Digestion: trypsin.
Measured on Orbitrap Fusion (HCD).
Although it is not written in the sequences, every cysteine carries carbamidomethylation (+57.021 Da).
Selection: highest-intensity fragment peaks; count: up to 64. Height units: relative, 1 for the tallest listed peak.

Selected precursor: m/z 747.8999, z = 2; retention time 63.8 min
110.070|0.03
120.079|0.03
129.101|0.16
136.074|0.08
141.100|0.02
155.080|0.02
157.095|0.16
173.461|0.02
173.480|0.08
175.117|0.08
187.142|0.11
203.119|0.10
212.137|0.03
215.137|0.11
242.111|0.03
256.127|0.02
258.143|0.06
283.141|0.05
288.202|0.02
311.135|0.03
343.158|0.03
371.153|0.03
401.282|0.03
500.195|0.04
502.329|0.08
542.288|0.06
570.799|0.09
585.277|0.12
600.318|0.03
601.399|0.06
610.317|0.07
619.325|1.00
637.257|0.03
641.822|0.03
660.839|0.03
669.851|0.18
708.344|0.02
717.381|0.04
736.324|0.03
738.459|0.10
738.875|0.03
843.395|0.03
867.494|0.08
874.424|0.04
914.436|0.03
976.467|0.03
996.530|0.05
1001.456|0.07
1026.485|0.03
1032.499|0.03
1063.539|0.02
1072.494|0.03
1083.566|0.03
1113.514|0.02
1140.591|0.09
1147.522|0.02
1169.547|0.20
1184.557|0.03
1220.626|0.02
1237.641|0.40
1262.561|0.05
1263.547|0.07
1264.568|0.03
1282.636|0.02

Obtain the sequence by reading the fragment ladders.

Precursor m/z = 747.8999, charge = 2+, neutral mass = 1493.785 Da.

y ladder, starting at 19.018 for water plus a proton, read from the C-terminus:
y1 175.117: +156.099 = R
y2 288.202: +113.085 = L/I
y3 401.282: +113.080 = L/I
y4 502.329: +101.047 = T
y5 601.399: +99.070 = V
y6 738.459: +137.060 = H
y7 867.494: +129.035 = E
y8 996.530: +129.036 = E
y9 1083.566: +87.036 = S
y10 1140.591: +57.025 = G
y11 1237.641: +97.050 = P
Last y -> MH+ (whole peptide): 257.15 = a gap that could be E + K, or R + T

Series: b; read from: N-terminus; start: a proton (1.007):
b? 157.095: +156.088 = a gap that could be R, or G + V
b? 258.143: +101.048 = T

These steps get as far as {156.088}TPGSEEHVTLLR, leaving the gaps open. L stands for leucine or isoleucine, which have the same mass.

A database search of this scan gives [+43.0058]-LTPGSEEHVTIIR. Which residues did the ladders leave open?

156.088: [+43.0058]-L, 156.090 by calculation
Peptide mass: 1493.784 Da (calculated).

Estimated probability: 0.85
Peak labels:
110.070 → imm(H)
129.101 → a1
155.080 → internal PG
157.095 → b1
175.117 → y1
187.142 → internal TI-CO
215.137 → internal TI
242.111 → internal PGS
256.127 → internal TPG
258.143 → b2
288.202 → y2
343.158 → internal TPGS
371.153 → internal PGSE
401.282 → y3
500.195 → internal PGSEE
502.329 → y4
542.288 → y9^2+
570.799 → y10^2+
601.399 → y5
610.317 → y11-H2O^2+
619.325 → y11^2+
660.839 → b12^2+
669.851 → y12^2+
738.459 → y6
738.875 → prec-H2O^2+
867.494 → y7
996.530 → y8
1083.566 → y9
1140.591 → y10
1220.626 → y11-NH3
1237.641 → y11